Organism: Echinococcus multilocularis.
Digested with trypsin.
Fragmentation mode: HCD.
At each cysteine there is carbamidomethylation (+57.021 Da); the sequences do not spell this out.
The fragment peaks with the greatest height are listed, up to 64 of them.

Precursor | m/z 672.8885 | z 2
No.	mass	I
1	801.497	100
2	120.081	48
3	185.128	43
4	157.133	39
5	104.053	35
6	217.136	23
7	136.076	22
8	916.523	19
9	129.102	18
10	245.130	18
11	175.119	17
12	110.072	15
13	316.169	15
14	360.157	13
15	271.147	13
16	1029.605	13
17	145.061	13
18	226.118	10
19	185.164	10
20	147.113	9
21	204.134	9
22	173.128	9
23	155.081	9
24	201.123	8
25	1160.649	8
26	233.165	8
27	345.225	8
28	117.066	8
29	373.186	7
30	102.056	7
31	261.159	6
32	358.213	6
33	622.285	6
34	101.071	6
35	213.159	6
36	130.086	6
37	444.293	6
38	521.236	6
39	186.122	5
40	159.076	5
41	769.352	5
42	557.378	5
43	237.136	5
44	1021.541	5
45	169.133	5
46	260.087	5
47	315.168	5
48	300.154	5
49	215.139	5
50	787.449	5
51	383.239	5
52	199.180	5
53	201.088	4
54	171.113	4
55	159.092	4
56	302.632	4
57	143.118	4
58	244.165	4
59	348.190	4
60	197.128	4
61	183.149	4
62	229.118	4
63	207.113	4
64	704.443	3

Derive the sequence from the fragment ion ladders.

Precursor at m/z 672.8885 and 2+, hence neutral mass 1343.762 Da.

Series: y; read from: C-terminus; start: water plus a proton (19.018):
y1 175.119: +156.101 = R
y3 345.225: +170.106 = a gap consistent with A + V, or G + L/I
y4 444.293: +99.068 = V
y5 557.378: +113.085 = L/I
y6 704.443: +147.065 = F
y7 801.497: +97.054 = P
y8 916.523: +115.026 = D
y9 1029.605: +113.082 = L/I
y10 1160.649: +131.044 = M
Step from the final y ion to the whole peptide (MH+): 184.12 = a gap consistent with A + L/I

Reading the b ions from the N-terminus, with a proton (1.007) as the start:
b2 185.128: +184.121 = a gap consistent with A + L/I
b3 316.169: +131.041 = M

The steps fix <184.121>MLDPFLV<170.106>R, where a mass stands for residues that they leave open. Any L could be I.

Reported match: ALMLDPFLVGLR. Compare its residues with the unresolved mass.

184.121: AL, 184.121 by calculation
170.106: GL, 170.106 by calculation
Its calculated mass is 1343.764 Da, and the precursor gives 1343.762.

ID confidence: 99%
Peaks accounted for: imm(M) (104.05), imm(F) (120.08), internal GL-CO (143.12), a2 (157.13), internal GL (171.11), y1 (175.12), b2 (185.13), internal LV-CO (185.16), internal LD-CO (201.12), internal LV (213.16), internal LM-CO (217.14), internal LD (229.12), internal FL-CO (233.17), internal LM (245.13), internal FL (261.16), b3 (316.17), y3 (345.23), internal LML (358.21), internal MLD (360.16), y4 (444.29), y5 (557.38), y6 (704.44), y7 (801.50), y8 (916.52), y9 (1029.61), y10 (1160.65)